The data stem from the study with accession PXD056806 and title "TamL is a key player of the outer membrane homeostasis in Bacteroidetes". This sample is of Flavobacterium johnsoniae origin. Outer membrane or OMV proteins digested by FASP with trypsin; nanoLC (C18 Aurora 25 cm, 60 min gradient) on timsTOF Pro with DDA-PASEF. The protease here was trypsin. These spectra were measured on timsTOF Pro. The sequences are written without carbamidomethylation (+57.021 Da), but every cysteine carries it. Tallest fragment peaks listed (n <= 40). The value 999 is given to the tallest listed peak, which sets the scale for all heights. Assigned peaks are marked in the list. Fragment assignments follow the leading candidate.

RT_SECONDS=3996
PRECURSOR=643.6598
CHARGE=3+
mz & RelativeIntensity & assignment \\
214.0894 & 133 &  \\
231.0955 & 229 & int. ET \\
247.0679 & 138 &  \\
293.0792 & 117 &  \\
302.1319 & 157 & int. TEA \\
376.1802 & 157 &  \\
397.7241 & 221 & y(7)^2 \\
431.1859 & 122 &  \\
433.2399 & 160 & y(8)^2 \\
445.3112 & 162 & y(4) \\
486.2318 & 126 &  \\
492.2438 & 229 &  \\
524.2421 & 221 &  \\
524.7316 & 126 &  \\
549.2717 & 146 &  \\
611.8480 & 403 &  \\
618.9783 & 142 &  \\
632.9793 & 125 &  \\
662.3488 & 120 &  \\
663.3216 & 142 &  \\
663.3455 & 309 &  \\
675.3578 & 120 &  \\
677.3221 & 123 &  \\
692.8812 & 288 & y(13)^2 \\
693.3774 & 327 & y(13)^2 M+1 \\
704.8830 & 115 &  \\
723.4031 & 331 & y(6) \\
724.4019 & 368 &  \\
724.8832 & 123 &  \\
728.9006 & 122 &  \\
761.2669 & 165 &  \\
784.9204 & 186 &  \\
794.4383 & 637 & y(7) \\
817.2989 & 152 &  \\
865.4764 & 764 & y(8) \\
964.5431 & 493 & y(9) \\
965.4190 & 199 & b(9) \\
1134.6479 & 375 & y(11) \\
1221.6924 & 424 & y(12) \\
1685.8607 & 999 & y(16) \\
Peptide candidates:
1. NETEAYSGLVAAYDKLGK (prob. 0.99)
Modified residues: none; Precursor error: +2.5 ppm; Share of listed intensity explained: 58%; Protein: Starch-binding associating with outer membrane (SAMN05444388_101373, A0A1M5GES7); Position in protein: 44-61; Residues the ladder does not order: N1-E2, T3-A5, G8-L9, Y13-D14, K15-K18